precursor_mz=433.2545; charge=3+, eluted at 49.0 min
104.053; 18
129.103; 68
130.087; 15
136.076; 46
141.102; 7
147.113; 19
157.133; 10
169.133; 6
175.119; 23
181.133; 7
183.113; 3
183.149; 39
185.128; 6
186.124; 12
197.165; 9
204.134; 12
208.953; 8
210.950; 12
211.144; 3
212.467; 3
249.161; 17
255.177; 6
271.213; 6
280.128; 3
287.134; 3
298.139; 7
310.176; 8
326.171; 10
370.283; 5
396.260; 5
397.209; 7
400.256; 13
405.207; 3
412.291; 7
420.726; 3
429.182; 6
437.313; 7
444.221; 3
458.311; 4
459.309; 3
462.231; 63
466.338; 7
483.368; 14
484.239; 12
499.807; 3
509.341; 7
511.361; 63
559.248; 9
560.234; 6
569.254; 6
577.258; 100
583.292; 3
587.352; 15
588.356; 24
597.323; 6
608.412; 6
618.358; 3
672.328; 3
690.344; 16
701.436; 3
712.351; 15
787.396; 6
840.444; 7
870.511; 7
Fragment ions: 141.10 b2-H2O++, 175.12 y1+, 271.21 a2+, 280.13 y5-H2O++, 287.13 y2-NH3+, 326.17 internal-PID, 405.21 y3+, 412.29 b3+, 444.22 y4-H2O+, 462.23 y4+, 483.37 a4+, 484.24 internal-PIDGT, 511.36 b4+, 559.25 y5-H2O+, 560.23 y5-NH3+, 577.26 y5+, 608.41 b5+, 672.33 y6-H2O+, 690.34 y6+, 787.40 y7+
Call: K[+57.0215]ILVPIDGTER (confidence 50%); [+57.0215]-KILVPIDGTER (confidence 25%)

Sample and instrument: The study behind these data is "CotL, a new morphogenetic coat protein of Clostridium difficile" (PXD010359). Sample source (organism): Clostridioides difficile 630. Sample conditions: strain: 630; material: spores; extract: total spore proteins, urea 8 M. Enzyme: trypsin. Fragment spectra were generated by HCD and measured on Q Exactive HF.